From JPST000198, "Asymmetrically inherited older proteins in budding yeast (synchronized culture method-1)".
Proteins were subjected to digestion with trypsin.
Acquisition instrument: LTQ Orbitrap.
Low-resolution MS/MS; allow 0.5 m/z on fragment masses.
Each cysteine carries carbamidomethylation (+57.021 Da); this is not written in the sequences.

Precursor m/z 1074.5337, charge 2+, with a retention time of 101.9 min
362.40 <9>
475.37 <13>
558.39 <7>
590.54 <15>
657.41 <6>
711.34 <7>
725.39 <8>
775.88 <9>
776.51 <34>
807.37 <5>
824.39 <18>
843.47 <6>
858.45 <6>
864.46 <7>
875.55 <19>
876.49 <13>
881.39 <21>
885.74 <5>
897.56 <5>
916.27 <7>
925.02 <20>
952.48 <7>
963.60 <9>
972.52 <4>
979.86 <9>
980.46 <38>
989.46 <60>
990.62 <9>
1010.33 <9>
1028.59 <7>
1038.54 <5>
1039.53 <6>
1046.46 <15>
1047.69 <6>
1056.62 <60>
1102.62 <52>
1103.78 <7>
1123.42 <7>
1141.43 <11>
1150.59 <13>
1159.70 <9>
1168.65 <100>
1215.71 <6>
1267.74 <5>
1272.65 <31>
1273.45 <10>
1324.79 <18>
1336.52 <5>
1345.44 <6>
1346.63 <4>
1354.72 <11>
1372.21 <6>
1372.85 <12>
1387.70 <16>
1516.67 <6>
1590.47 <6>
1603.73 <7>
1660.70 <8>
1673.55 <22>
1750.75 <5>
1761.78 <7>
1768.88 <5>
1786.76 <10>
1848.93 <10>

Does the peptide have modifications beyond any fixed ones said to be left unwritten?
No, none.

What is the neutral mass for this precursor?
2147.053 Da. Working: subtract the proton mass 1.00728 from the m/z, then multiply by 2.

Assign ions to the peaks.
y4: 362.40
y5: 475.37
y6: 590.54
y7: 776.51
y8: 875.55
y9: 989.46
y10: 1102.62
y11: 1215.71
y12: 1272.65
y13: 1387.70
y14: 1516.67
y15: 1603.73
y16: 1660.70
y17: 1761.78
y17(2+): 881.39
y18: 1848.93
y18(2+): 925.02
b10: 1046.46
b11: 1159.70
b13: 1372.85
b16: 1786.76
b10-H2O: 1028.59
b11-H2O: 1141.43
b13-H2O: 1354.72
b16-H2O: 1768.88
y9+i: 990.62
y10+i: 1103.78
y12+i: 1273.45

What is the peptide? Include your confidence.
1) WLSTGSEDGIINVWDIGTGK - 0.99

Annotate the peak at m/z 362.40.
m/z 362.40 corresponds to y4, i.e. the last 4 residues (GTGK), charge 1+.

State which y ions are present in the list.
y4, y5, y6, y7, y8, y9, y10, y11, y12, y13, y14, y15, y16, y17 and y18.

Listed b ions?
b10, b11, b13 and b16.

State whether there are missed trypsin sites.
No missed cleavages.